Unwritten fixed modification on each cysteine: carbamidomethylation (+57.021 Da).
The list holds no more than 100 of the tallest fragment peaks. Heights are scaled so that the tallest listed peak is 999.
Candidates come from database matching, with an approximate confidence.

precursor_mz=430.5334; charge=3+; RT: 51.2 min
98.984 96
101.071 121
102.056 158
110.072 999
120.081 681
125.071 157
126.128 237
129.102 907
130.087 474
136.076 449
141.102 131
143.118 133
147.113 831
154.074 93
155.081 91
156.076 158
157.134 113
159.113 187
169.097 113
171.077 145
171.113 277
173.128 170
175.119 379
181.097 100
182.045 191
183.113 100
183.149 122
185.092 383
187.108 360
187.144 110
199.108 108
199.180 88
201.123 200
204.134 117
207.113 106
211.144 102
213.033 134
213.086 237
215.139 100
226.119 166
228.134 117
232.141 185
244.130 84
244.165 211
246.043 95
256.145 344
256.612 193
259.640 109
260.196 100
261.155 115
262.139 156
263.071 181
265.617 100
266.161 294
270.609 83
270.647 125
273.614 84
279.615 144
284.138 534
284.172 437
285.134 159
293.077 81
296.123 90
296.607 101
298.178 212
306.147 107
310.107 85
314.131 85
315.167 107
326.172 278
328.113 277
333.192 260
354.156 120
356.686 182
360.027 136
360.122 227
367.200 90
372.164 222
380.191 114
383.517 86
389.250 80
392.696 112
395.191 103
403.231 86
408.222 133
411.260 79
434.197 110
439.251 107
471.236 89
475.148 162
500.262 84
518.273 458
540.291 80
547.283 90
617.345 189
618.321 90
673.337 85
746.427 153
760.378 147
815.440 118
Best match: DPDM[Oxidation]PTVSFHK, firm
Modified residues: oxidation on M4
Share of listed intensity explained: 40%
Bonds covered: 7 of 10
From protein: Cell death abnormality protein 1 (ced-1, Q9XWD6)
Location: 940-950
Protein's organism: Caenorhabditis elegans
Residues whose order the peaks leave open: D1-P2, P5-T6, S8-F9
Ions assigned:
ion	m/z
imm H	110.072
y1-H2O	129.102
y1	147.113
imm F	120.081
y1-NH3	130.087
y4	518.273
y2	284.172
a2	185.092
y2-H2O	266.161
b3	328.113
b2	213.086
PDM[Oxidation] internal	360.122
SFH internal	372.164
PTV internal	298.178
y5	617.345
b4	475.148
y7++	408.222
SFH-H2O internal	354.156
y7	815.440
y4++	259.640
VSFH internal	471.236
b3-H2O	310.107
y4-H2O	500.262

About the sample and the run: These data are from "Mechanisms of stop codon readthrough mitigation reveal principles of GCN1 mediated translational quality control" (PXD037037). The study covers Caenorhabditis elegans and Homo sapiens. The proteins had been digested by trypsin. The peptide ions were fragmented by HCD; the mass spectrometer was Q Exactive HF.